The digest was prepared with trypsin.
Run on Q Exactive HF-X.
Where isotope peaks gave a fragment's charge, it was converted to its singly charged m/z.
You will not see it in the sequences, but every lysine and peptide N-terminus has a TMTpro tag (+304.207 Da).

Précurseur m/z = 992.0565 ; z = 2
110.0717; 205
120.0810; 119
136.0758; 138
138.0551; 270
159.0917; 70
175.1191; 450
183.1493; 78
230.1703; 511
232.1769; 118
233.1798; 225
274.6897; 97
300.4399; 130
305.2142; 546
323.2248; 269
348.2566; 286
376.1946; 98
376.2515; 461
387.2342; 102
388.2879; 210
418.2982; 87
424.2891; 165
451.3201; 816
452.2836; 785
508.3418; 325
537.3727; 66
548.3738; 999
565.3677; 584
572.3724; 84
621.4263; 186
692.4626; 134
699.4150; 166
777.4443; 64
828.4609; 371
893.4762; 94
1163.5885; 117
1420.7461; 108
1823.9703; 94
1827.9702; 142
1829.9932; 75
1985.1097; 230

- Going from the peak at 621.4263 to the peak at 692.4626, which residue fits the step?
  For a gap of 71.0363, the match is alanine (A), with residue mass 71.0371.

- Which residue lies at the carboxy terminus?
  Lysine, written K.

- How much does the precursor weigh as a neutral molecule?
  1982.098 Da. Working: subtract the proton mass 1.00728 from the m/z, then multiply by 2.

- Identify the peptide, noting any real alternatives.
  - FLPDDEAAQALGK - 0.99

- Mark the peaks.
  120.0810 [imm. F] | 305.2142 [cleaved tag] | 424.2891 [a1] | 451.3201 [y1] | 452.2836 [b1] | 508.3418 [y2] | 537.3727 [a2] | 565.3677 [b2] | 621.4263 [y3] | 692.4626 [y4] | 777.4443 [b4] | 1163.5885 [b8]